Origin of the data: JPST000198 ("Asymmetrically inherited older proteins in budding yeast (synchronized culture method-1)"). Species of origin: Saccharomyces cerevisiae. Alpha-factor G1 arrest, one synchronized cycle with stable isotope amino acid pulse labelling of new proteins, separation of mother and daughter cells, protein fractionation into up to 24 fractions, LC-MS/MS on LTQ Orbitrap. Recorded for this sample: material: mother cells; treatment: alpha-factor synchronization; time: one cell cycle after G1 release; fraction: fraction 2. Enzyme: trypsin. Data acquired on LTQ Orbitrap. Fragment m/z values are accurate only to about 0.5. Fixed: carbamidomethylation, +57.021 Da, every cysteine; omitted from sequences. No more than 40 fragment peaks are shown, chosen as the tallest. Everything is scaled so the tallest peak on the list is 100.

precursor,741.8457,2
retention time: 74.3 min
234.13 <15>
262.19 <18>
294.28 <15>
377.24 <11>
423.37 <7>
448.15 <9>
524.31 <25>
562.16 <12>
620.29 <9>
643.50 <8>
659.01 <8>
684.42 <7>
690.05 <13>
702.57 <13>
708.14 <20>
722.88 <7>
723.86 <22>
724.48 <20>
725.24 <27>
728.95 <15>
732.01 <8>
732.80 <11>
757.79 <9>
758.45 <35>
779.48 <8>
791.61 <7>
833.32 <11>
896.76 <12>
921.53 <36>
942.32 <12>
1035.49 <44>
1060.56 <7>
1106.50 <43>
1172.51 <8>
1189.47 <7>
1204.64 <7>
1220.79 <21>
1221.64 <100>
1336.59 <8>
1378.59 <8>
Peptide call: NFDANYDLTEFK(+6), 99%
Modified residues: a heavy SILAC label on K12
Theoretical neutral mass: 1481.6770 Da
Precursor mass error: -0.1 ppm
Intensity explained: 58%
Bond coverage: 6 of 11
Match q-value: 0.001
Precursor neutral mass: 1481.677 Da
Marked peaks: 643.50 (y5) | 758.45 (y6) | 921.53 (y7) | 1035.49 (y8) | 1106.50 (y9) | 1221.64 (y10) | 262.19 (b2) | 377.24 (b3) | 448.15 (b4) | 562.16 (b5) | 725.24 (b6) | 1204.64 (y10-NH3) | 708.14 (b6-NH3) | 234.13 (a2) | 732.80 (prec-H2O²⁺)